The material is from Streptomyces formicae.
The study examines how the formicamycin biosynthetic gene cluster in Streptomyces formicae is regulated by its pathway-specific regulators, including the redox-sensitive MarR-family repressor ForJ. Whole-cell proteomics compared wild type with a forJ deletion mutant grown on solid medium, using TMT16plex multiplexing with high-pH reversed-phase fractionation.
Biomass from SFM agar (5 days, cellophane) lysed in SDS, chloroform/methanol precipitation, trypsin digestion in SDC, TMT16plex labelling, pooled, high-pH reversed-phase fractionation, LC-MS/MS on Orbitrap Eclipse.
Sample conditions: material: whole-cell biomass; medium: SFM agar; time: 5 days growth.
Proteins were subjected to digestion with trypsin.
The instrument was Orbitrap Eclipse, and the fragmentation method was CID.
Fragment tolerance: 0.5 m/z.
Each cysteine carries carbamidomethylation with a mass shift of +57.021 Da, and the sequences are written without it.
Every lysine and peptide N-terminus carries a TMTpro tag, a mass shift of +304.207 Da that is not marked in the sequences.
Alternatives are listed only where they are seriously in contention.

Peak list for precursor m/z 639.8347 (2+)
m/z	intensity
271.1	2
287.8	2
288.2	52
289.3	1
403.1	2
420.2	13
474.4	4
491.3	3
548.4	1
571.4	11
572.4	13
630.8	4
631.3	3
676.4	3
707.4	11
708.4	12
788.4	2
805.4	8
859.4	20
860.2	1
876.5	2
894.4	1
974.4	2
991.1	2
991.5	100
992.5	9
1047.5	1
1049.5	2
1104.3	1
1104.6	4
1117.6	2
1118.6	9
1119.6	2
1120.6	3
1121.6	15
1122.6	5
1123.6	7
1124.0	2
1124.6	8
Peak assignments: y_2 at 288.2 | y_3 at 403.1 | y_4 at 474.4 | y_8 at 859.4 | b_1 at 420.2 | b_2 at 491.3 | b_4 at 676.4 | b_5 at 805.4 | b_6 at 876.5 | b_7 at 991.5 | b_8 at 1104.6 | b_7-NH3 at 974.4 | precursor-H2O²⁺ at 630.8 | b_7 isotope at 992.5
Sequences that fit:
1. DAGQEADLR | secure
Calculated mass: 1277.6536 Da; Error: +0.9 ppm; Share of listed intensity explained: 65%; Source protein: Cytosine deaminase (KY5_4766c, A0A291QE80); Position in protein: 33-41; Species: Streptomyces formicae; Observed mass: 1277.655 Da